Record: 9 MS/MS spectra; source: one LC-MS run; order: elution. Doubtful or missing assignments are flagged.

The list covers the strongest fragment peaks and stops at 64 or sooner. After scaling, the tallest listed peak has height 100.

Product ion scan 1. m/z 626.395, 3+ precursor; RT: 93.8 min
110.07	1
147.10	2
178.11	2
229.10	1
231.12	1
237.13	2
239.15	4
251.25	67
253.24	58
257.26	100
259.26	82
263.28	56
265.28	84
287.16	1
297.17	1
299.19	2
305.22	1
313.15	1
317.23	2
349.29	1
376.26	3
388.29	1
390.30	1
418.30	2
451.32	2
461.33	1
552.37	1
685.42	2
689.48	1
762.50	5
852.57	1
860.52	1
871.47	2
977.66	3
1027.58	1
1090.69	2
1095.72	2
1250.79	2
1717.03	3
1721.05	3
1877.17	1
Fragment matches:
451.32  y1 +K[TMTpro]
685.42  y3 +SF
871.47  y5 +GE
1027.58  y7 +GV
418.30  b1 +[TMTpro]-L
390.30  a1
1877.17  prec
Candidate peptides:
  [TMTpro]-LK[TMTpro]GVGESFK[TMTpro] 90%
PTMs: a TMTpro tag on the N-terminus, a TMTpro tag on K2 and a TMTpro tag on K9; Calculated mass: 1876.1604 Da; Bond coverage: 5 of 8

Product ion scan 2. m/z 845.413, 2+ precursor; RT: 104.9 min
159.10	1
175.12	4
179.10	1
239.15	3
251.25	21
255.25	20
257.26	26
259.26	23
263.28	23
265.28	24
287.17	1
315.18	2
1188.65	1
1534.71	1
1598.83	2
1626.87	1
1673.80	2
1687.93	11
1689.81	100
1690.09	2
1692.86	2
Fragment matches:
175.12  y1 +R
1689.81  prec
Candidate peptides:
  [TMTpro]-NSFQC[Carbamidomethyl]GIMC[Carbamidomethyl]LR 60%

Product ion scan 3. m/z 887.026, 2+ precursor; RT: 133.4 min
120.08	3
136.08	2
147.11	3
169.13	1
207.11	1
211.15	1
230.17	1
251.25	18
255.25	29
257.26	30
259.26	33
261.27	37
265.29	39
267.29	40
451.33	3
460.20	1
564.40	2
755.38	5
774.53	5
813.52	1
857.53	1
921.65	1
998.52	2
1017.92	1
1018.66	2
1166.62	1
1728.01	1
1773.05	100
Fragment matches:
564.40  y2 +IK[TMTpro]
774.53  y4 +PL
1018.66  y6 +PF
755.38  b4
1773.05  prec
120.08  immonium F
136.08  immonium Y
Candidate peptides:
  [TMTpro]-TGEYPFPLIK[TMTpro] 90%
PTMs: a TMTpro tag on the N-terminus and a TMTpro tag on K10; Calculated mass: 1772.0370 Da; Bond coverage: 3 of 9; From protein: Medium-chain specific acyl-CoA dehydrogenase, mitochondrial (Acadm, A0A9J7F7Y3)

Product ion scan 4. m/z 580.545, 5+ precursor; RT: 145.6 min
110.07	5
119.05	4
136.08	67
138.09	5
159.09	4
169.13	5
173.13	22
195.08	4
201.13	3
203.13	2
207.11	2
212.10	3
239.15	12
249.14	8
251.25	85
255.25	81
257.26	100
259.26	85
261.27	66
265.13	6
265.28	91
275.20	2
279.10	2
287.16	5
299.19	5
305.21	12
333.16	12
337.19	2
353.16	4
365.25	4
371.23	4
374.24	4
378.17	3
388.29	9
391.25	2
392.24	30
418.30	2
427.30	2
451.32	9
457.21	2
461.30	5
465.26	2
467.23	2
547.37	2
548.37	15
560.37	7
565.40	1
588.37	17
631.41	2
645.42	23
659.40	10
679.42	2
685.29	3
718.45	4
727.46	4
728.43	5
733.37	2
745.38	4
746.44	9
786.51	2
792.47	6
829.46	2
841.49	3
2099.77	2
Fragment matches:
451.32  y1 +K[TMTpro]
548.37  y2 +P
645.42  y3 +P
718.45  y7++
392.24  b1 +[TMTpro]-S
588.37  b3 +PV
659.40  b4 +A
746.44  b5 +S
728.43  b5-H2O
461.30  a2
560.37  a3
371.23  int. VASI
378.17  int. VYD
136.08  immonium Y
305.21  cleaved tag
Candidate peptides:
  [TMTpro]-SPVASIVYDLNPNFK[TMTpro]PPK[TMTpro] 90%
PTMs: a TMTpro tag on the N-terminus, a TMTpro tag on K15 and a TMTpro tag on K18; Calculated mass: 2897.6837 Da; Bond coverage: 8 of 17

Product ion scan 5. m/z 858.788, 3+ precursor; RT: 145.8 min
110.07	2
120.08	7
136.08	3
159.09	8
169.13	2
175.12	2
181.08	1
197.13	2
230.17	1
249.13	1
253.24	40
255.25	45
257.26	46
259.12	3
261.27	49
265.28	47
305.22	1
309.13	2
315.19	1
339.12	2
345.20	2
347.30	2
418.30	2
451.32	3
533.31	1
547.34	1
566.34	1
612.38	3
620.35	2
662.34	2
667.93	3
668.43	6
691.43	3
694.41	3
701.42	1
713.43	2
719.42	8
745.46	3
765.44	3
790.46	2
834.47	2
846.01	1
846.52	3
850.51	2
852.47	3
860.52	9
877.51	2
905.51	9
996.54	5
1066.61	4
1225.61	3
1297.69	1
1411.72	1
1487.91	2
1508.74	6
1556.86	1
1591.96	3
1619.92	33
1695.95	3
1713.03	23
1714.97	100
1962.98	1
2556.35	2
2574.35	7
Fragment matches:
175.12  y1 +R
612.38  y6
713.43  y7 +T
850.51  y8 +H
1225.61  y12
1508.74  y14 +PW
547.34  b2 +[TMTpro]-EL
694.41  b3 +F
765.44  b4 +A
852.47  b5 +S
1066.61  b7 +LT
1962.98  b15
834.47  b5-H2O
110.07  immonium H
120.08  immonium F
159.09  immonium W
Candidate peptides:
  [TMTpro]-ELFASLTPWAC[Carbamidomethyl]GSHTPVLAGR 90%
PTMs: a TMTpro tag on the N-terminus and carbamidomethylation on C11; Calculated mass: 2573.3385 Da; Bond coverage: 10 of 20

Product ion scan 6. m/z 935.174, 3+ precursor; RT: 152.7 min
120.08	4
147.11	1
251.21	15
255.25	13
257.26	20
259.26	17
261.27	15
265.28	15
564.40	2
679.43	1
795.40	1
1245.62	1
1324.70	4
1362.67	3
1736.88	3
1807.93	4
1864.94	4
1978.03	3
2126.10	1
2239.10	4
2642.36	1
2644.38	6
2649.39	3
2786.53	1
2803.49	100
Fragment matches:
564.40  y2 +LK[TMTpro]
679.43  y3 +D
1362.67  b10
795.40  b13++ +LGG
1736.88  b14 +F
1807.93  b15 +A
1864.94  b16 +G
1978.03  b17 +L
120.08  immonium F
Candidate peptides:
  [TMTpro]-ATSRPGC[Carbamidomethyl]NVDLGGFAGLFDLK[TMTpro] 90%
PTMs: a TMTpro tag on the N-terminus, carbamidomethylation on C7 and a TMTpro tag on K21; Calculated mass: 2802.4984 Da; Bond coverage: 8 of 20

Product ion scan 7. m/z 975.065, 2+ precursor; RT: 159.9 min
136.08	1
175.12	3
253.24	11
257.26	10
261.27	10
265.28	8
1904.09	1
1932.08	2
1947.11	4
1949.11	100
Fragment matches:
175.12  y1 +R
1949.11  prec
Candidate peptides:
  [TMTpro]-VNINTATLAQLMSIR 60%

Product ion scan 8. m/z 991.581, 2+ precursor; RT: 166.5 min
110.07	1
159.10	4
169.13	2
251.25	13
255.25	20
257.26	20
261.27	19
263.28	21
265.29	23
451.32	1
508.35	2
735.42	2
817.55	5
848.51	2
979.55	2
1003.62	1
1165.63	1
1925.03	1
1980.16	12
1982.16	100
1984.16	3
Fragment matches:
451.32  y1 +K[TMTpro]
508.35  y2 +G
817.55  y5 +PVI
1003.62  y6 +W
735.42  b4
848.51  b5 +I
979.55  b6 +M
1165.63  b7 +W
1982.16  prec
Candidate peptides:
  [TMTpro]-TLTDIMWPVIGK[TMTpro] 90%
PTMs: a TMTpro tag on the N-terminus and a TMTpro tag on K12; Calculated mass: 1981.1568 Da; Bond coverage: 6 of 11; From protein: Bifunctional coenzyme A synthase (Coasy, G3HLX5)

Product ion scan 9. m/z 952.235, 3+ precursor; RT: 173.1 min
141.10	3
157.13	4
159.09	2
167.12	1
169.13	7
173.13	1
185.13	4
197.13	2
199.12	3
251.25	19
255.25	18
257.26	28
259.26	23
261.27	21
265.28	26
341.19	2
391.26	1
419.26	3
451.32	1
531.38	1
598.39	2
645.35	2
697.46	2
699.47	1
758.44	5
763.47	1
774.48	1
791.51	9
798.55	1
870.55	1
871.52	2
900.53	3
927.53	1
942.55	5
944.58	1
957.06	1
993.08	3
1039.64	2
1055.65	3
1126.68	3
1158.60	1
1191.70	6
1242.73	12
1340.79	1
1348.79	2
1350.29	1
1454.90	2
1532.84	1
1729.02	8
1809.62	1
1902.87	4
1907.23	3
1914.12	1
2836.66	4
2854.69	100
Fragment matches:
451.32  y1 +K[TMTpro]
791.51  y4 +PSR
1191.70  y8
1729.02  y13
900.53  y14++ +A
957.06  y15++ +I
419.26  b1 +[TMTpro]-N
645.35  b3 +PE
758.44  b4 +I
871.52  b5 +L
942.55  b6 +A
1055.65  b7 +I
1126.68  b8 +A
774.48  y4-NH3
391.26  a1
2854.69  prec
Candidate peptides:
  [TMTpro]-NPEILAIAPVLLDALTDPSRK[TMTpro] 90%
PTMs: a TMTpro tag on the N-terminus and a TMTpro tag on K21; Calculated mass: 2853.6825 Da; Bond coverage: 10 of 20

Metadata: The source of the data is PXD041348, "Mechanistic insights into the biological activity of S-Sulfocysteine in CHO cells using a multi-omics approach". The sample is from Cricetulus griseus. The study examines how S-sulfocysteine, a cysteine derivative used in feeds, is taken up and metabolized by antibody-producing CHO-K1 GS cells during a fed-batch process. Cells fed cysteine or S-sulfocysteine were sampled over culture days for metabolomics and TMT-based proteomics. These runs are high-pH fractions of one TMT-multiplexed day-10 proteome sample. Sample details: run type: fraction series; strain: CHO-K1 GS; material: cells; extract: tryptic peptides, high pH reversed-phase fraction; fraction: fraction 4. Digestion was done with trypsin. The instrument in this experiment was timsTOF Pro.